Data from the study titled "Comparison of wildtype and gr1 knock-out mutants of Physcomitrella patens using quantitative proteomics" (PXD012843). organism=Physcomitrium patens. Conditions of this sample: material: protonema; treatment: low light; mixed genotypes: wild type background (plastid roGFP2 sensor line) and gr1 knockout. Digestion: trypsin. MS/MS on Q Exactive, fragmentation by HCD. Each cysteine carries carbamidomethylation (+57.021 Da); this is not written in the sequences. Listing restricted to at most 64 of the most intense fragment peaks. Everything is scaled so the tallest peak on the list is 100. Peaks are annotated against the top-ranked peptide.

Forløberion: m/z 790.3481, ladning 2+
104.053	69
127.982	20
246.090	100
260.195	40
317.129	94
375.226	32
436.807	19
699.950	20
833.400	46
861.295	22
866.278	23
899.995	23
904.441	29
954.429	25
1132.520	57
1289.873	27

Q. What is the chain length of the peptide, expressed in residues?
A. 15 residues.

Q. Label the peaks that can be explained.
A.
* 260.20 = y(2)
* 375.23 = y(3)
* 833.40 = y(8)
* 904.44 = y(9)
* 1132.52 = y(11)
* 246.09 = b(2)
* 317.13 = b(3)
* 104.05 = Imm-M

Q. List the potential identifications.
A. MNAMNNASDNAADLK (0.99)

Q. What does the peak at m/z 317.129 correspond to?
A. What appears at m/z 317.129 is b(3), namely the first 3 residues (MNA), charge 1+.